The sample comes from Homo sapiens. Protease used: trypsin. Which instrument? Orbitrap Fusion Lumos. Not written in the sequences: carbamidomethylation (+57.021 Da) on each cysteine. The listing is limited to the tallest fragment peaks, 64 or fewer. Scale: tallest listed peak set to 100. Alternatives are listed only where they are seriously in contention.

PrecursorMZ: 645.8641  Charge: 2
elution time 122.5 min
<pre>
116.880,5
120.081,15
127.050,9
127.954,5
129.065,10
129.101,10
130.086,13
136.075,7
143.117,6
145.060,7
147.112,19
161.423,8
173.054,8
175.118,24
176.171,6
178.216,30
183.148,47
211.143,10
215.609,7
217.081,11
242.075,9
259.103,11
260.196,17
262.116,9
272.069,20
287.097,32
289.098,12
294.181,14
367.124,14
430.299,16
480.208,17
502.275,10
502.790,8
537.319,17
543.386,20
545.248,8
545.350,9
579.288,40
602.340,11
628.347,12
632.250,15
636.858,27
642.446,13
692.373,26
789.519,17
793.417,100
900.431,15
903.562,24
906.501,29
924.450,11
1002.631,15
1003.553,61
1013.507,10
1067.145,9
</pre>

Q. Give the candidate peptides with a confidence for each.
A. QCVNFVIGLLK
Confidence: high
Runners-up: n/a

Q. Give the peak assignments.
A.
  636.86 precursor-H2O²⁺
  903.56 y8
  543.39 y5
  272.07 b2-NH3
  147.11 y1
  789.52 y7
  260.20 y2
  430.30 y4
  900.43 b8-H2O
  120.08 immonium F
  632.25 b5-NH3
  1002.63 y9
  130.09 y1-NH3
  642.45 y6
  289.10 b2
  1013.51 b9-H2O
  129.10 y1-H2O

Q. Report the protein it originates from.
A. Peroxisome biogenesis factor 2 (PEX2, P28328), residues 137 to 147.

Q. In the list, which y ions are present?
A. y1, y2, y4, y5, y6, y7, y8 and y9.

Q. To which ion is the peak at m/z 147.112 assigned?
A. Ion y1 is the peak at m/z 147.112: the last residue (K), charge 1+.